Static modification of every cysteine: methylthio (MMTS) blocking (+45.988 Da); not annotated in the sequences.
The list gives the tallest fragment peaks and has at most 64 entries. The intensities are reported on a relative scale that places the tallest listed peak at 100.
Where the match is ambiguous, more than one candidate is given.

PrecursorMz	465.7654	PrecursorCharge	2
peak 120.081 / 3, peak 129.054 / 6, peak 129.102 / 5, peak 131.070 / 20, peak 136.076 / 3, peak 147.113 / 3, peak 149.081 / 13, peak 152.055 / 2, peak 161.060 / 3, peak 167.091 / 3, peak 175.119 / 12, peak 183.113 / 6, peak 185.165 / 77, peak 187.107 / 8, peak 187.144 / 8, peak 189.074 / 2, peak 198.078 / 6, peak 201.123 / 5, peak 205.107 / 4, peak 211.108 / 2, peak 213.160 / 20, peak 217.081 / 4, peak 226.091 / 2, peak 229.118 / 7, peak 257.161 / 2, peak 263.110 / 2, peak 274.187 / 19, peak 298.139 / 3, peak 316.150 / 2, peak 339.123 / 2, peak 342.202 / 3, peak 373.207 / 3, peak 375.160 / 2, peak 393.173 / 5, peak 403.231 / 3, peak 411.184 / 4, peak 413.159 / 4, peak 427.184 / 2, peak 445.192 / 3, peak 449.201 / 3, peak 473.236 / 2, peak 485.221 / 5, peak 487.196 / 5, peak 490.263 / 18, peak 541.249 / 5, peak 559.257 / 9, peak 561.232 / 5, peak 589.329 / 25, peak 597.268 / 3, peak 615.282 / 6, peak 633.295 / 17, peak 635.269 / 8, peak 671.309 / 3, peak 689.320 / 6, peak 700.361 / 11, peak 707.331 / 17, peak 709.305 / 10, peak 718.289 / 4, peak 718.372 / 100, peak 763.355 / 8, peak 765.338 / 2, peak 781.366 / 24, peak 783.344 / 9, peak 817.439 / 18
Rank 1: LVEVSEVR [near certain, 99%]
Modified residues: none | Chemical formula: C40H71N11O14 | Mass error: -2.1 ppm | Measured neutral mass: 929.516 Da | Stretches of unproven order: none
Assigned peaks: 175.119 = y1+, 274.187 = y2+, 403.231 = y3+, 490.263 = y4+, 589.329 = y5+, 718.372 = y6+, 817.439 = y7+, 213.160 = b2+, 342.202 = b3+, 257.161 = y2-NH3+, 473.236 = y4-NH3+, 700.361 = y6-H2O+, 185.165 = a2+, 187.107 = VS internal, 201.123 = VE-CO internal, 211.108 = VE-H2O internal, 217.081 = SE internal, 229.118 = VE internal, 298.139 = EVS-H2O internal, 316.150 = EVS internal, 445.192 = EVSE internal

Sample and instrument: The sample analysed here came from Marchantia polymorpha. Peptides were produced with trypsin as the protease. Fragment spectra were generated by HCD and measured on Orbitrap Exploris 480.